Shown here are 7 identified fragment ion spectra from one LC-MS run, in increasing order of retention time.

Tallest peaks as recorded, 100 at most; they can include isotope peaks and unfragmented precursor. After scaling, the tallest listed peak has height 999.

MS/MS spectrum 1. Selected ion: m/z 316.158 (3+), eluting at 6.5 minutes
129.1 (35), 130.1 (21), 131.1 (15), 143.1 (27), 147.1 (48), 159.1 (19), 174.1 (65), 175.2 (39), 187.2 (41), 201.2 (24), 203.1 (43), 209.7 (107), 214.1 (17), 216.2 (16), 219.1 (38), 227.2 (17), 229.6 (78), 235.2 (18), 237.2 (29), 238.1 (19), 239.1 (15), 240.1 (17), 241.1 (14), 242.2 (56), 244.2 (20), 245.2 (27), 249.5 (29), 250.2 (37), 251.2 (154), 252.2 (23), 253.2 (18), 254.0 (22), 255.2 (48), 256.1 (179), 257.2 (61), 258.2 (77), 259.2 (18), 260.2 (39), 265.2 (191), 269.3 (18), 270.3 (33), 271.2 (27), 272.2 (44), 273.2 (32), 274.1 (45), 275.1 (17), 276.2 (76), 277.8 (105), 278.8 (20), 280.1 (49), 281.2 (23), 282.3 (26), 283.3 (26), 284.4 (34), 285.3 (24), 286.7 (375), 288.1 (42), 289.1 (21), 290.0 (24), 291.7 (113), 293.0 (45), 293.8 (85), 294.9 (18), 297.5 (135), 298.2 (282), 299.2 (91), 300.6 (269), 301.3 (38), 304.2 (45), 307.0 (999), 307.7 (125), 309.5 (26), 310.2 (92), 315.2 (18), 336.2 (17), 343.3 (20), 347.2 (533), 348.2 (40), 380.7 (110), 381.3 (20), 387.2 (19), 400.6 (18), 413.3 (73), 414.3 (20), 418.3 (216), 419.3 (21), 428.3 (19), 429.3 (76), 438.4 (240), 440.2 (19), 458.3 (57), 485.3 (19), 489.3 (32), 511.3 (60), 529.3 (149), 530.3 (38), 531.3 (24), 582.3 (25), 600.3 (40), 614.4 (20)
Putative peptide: ADRDAAAEK
Est. probability: 99%
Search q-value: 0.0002 | Residues the ladder does not order: R3-D4
Interpreted peaks: 147.1 y1; 187.2 b2; 209.7 y4^2; 265.2 b5^2; 276.2 y2; 286.7 y8-H2O^3; 291.7 b6-H2O^2; 293.8 y6-H2O^2; 300.6 b6^2; 310.2 prec-H2O^3; 347.2 y3; 380.7 y7^2; 418.3 y4; 419.3 y4 isotope; 438.4 y8^2; 458.3 b4; 489.3 y5; 529.3 b5; 530.3 b5 isotope; 600.3 b6

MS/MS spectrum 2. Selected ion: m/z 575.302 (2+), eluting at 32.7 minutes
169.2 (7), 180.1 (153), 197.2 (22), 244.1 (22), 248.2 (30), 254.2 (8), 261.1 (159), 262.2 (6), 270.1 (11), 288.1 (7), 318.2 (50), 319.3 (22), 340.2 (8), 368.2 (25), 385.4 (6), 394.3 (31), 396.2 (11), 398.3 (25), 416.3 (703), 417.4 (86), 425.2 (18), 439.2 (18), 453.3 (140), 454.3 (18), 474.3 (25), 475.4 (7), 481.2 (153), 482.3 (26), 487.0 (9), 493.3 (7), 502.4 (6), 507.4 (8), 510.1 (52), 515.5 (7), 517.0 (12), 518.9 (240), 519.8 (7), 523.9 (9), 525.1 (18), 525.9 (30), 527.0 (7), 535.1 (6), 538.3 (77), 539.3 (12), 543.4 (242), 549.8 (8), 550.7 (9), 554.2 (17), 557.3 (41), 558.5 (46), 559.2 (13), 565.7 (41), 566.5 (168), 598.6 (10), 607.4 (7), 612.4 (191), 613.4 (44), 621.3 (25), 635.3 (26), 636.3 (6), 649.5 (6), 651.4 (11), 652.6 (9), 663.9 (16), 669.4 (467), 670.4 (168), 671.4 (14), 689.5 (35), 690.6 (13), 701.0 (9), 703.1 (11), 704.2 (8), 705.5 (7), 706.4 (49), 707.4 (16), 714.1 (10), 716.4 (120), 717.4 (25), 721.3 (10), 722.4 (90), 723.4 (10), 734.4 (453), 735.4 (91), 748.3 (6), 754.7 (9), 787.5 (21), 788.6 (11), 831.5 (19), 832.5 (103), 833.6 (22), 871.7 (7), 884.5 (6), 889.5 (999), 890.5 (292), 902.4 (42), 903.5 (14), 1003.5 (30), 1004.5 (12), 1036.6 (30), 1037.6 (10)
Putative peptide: IM(+15.99)GYGPVPATK
Est. probability: 99%
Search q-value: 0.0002 | Residues the ladder does not order: none
Interpreted peaks: 244.1 b2-NH3; 248.2 y2; 261.1 b2; 318.2 b3; 319.3 y3; 398.3 y4-H2O; 416.3 y4; 417.4 y4 isotope; 453.3 a4; 481.2 b4; 482.3 b4 isotope; 518.9 y10^2; 538.3 b5; 539.3 b5 isotope; 566.5 prec-H2O^2; 612.4 y6; 613.4 y6 isotope; 635.3 b6; 636.3 b6 isotope; 669.4 y7; 670.4 y7 isotope; 706.4 a7; 716.4 b7-H2O; 717.4 b7-H2O isotope; 734.4 b7; 735.4 b7 isotope; 832.5 y8; 833.6 y8 isotope; 889.5 y9; 890.5 y9 isotope; 902.4 b9; 903.5 b9 isotope; 1003.5 b10; 1004.5 b10 isotope; 1036.6 y10; 1037.6 y10 isotope

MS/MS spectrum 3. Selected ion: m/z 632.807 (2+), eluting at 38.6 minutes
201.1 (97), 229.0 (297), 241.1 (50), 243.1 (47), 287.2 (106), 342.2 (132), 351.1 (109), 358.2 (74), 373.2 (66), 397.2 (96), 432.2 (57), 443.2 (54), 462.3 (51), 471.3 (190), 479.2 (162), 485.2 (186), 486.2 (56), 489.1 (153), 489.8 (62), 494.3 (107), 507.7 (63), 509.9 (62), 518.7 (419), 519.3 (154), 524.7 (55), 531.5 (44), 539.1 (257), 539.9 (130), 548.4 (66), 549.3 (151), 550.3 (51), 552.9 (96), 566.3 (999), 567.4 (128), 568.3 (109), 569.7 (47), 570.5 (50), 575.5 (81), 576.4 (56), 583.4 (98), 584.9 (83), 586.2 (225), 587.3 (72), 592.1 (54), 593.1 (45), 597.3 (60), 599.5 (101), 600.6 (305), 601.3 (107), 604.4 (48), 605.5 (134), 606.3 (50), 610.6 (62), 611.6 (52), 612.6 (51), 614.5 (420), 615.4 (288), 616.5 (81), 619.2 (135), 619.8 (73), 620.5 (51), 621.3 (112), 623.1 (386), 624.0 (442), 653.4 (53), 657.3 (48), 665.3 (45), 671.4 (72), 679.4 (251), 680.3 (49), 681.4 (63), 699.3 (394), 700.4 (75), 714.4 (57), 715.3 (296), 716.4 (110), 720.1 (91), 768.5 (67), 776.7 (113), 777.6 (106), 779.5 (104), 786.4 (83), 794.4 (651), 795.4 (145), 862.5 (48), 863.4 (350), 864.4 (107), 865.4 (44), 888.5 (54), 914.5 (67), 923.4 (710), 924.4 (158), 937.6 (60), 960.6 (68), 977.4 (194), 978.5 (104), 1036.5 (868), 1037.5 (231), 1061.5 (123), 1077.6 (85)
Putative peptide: VEIEDISQM(+15.99)GK
Est. probability: 99%
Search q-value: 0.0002 | Residues the ladder does not order: G10-K11
Interpreted peaks: 201.1 a2; 229.0 b2; 342.2 b3; 351.1 y3; 443.2 a4; 471.3 b4; 479.2 y4; 518.7 y9^2; 549.3 y5-NH3; 550.3 y5-NH3 isotope; 566.3 y5; 567.4 y5 isotope; 583.4 y10^2; 586.2 b5; 587.3 b5 isotope; 624.0 prec-H2O^2; 679.4 y6; 680.3 y6 isotope; 681.4 b6-H2O; 699.3 b6; 700.4 b6 isotope; 768.5 b7-H2O; 786.4 b7; 794.4 y7; 795.4 y7 isotope; 914.5 b8; 923.4 y8; 924.4 y8 isotope; 1036.5 y9; 1037.5 y9 isotope; 1061.5 b9

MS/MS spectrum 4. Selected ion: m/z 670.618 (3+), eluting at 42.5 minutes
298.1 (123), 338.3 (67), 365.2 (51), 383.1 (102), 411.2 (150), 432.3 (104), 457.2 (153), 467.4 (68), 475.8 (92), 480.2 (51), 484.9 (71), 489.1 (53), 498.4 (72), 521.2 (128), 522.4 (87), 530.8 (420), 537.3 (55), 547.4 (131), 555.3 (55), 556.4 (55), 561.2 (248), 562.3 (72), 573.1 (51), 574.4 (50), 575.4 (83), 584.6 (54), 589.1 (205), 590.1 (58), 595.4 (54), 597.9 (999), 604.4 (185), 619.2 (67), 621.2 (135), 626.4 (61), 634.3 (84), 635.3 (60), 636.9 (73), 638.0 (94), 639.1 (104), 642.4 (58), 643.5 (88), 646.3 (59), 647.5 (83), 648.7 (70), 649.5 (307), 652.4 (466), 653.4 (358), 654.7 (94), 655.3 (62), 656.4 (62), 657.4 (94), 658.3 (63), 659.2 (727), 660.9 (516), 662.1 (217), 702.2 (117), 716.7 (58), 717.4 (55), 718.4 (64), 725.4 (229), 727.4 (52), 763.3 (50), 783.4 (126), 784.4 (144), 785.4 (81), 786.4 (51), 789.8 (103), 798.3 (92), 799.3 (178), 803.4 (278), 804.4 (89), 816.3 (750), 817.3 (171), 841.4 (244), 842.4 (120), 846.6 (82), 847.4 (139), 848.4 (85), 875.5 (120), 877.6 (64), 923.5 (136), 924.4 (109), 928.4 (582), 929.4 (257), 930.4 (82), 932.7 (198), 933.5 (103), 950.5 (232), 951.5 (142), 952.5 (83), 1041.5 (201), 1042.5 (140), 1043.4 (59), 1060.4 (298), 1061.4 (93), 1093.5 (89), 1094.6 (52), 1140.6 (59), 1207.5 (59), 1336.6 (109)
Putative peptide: SPASDDENPM(+15.99)FELENGNK
Est. probability: 99%
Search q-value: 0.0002 | Residues the ladder does not order: S1-D6, N15-G16
Interpreted peaks: 432.3 y4; 457.2 b9^2; 475.8 y8^2; 530.8 b10^2; 555.3 b6-H2O; 561.2 y5; 562.3 y5 isotope; 573.1 b6; 597.9 y10^2; 604.4 b11^2; 654.7 y11^2; 656.4 y6-H2O; 702.2 b7; 725.4 b13^2; 789.8 b14^2; 798.3 b8-H2O; 799.3 b8-NH3; 803.4 y7; 804.4 y7 isotope; 816.3 b8; 817.3 b8 isotope; 875.5 b16^2; 923.5 b17-H2O^2; 932.7 b17^2; 950.5 y8; 951.5 y8 isotope; 1060.4 b10; 1061.4 b10 isotope; 1207.5 b11; 1336.6 b12

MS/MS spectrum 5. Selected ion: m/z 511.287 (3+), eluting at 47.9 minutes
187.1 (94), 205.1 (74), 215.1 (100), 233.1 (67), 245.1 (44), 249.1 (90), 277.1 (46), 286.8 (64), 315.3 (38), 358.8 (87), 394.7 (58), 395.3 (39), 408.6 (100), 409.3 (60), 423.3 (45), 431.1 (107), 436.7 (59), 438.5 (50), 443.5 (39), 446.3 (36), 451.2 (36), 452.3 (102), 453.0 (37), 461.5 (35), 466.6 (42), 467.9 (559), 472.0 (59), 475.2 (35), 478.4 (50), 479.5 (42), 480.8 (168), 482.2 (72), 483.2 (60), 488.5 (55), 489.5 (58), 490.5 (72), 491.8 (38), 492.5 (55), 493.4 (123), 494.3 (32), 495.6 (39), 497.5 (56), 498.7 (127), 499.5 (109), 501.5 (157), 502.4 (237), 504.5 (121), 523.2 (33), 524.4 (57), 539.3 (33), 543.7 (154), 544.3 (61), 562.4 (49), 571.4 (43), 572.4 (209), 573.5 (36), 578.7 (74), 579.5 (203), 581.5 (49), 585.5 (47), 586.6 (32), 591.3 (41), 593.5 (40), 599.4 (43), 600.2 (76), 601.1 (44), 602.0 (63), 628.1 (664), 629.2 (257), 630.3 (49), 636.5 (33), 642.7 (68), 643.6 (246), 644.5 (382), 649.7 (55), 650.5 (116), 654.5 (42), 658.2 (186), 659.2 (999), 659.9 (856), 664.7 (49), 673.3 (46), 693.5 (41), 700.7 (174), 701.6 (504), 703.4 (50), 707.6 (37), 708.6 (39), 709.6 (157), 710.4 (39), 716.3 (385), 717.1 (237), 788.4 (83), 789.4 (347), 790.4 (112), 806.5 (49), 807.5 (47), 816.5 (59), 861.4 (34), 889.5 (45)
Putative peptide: GKDVFIGVSGPGAVTK
Est. probability: 99%
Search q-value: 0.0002 | Residues the ladder does not order: G1-F5, I6-V8, G12-K16
Interpreted peaks: 358.8 y8^2; 408.6 b8^2 or y9^2; 452.3 b9^2; 475.2 y5; 480.8 b10^2; 493.4 y11^2; 572.4 y6; 573.5 y6 isotope; 716.3 y8

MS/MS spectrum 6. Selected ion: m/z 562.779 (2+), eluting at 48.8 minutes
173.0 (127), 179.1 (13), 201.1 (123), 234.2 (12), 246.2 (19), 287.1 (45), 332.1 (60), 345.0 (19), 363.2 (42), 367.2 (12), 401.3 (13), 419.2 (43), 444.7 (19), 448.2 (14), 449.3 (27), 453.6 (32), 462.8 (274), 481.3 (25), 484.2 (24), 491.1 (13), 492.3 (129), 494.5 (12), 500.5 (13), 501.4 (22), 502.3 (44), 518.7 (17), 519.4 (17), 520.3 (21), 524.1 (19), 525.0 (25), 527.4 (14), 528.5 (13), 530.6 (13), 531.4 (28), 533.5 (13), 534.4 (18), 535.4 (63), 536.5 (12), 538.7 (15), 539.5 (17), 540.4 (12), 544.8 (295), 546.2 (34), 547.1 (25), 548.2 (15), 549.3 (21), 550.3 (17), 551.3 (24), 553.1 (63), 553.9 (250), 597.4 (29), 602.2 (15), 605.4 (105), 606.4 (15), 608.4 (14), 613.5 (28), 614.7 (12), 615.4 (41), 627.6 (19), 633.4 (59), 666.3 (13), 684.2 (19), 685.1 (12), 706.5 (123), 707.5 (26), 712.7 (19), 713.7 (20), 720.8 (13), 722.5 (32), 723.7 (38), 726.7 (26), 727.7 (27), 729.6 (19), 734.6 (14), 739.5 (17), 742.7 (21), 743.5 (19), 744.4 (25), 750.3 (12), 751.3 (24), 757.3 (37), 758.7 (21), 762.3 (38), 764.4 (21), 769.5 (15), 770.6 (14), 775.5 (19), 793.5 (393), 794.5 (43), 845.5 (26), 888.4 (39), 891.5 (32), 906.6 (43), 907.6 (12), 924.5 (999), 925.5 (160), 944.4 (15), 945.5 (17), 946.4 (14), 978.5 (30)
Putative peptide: SIMSTLEESK
Est. probability: 99%
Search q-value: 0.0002 | Residues the ladder does not order: S1-I2
Interpreted peaks: 173.0 a2; 201.1 b2; 363.2 y3; 419.2 b4; 462.8 y8^2; 492.3 y4; 502.3 b5-H2O; 520.3 b5; 553.9 prec-H2O^2; 605.4 y5; 606.4 y5 isotope; 615.4 b6-H2O; 633.4 b6; 706.5 y6; 707.5 y6 isotope; 744.4 b7-H2O; 762.3 b7; 793.5 y7; 794.5 y7 isotope; 891.5 b8; 906.6 y8-H2O; 907.6 y8-H2O isotope; 924.5 y8; 925.5 y8 isotope; 978.5 b9

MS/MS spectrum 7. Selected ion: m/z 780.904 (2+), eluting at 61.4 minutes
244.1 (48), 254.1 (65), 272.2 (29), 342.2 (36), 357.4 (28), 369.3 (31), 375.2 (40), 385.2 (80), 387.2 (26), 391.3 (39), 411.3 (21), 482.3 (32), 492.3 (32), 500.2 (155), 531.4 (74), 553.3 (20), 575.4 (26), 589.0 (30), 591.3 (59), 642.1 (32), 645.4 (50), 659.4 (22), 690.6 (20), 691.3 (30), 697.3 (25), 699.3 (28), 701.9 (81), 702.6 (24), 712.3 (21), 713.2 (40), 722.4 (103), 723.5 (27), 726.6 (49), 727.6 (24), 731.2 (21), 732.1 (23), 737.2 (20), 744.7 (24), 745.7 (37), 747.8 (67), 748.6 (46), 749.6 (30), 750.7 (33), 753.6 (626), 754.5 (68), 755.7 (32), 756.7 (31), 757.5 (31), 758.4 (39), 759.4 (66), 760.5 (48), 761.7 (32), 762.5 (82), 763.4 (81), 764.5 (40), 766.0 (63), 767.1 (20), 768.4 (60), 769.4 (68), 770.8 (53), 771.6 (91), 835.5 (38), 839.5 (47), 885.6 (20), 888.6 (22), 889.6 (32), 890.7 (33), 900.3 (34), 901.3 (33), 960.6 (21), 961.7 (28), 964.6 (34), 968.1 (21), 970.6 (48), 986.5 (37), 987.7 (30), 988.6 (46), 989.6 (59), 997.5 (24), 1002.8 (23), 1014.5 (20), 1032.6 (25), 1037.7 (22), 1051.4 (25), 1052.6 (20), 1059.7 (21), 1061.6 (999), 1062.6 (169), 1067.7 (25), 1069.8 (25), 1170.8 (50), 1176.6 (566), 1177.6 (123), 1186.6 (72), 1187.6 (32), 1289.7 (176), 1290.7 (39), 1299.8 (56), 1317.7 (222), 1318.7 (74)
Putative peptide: ASIIDPELMVTM(+15.99)PK
Est. probability: 95%
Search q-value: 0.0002 | Residues the ladder does not order: A1-S2, P13-K14
Interpreted peaks: 272.2 b3; 357.4 a4; 385.2 b4; 391.3 y3; 482.3 b5-H2O; 492.3 y4; 500.2 b5; 591.3 y5; 701.9 y12^2; 722.4 y6; 723.5 y6 isotope; 771.6 prec-H2O^2; 835.5 y7; 839.5 b8; 964.6 y8; 970.6 b9; 1061.6 y9; 1062.6 y9 isotope; 1170.8 b11; 1176.6 y10; 1177.6 y10 isotope; 1289.7 y11; 1290.7 y11 isotope; 1317.7 b12; 1318.7 b12 isotope

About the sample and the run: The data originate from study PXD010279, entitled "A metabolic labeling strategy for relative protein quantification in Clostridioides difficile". The biological source of the sample is Clostridioides difficile 630. Sample details: strain: 630Δerm; material: cells; extract: cytosolic protein fraction; medium: brain heart infusion (BHI) complex medium; time: late exponential phase; internal standard: 15N-labelled cells grown on 15N-CDCM. The enzyme used for digestion was trypsin. Mass spectrometer LTQ Orbitrap Velos, fragmentation CID. The fragment scans are low resolution (about ±0.5 m/z).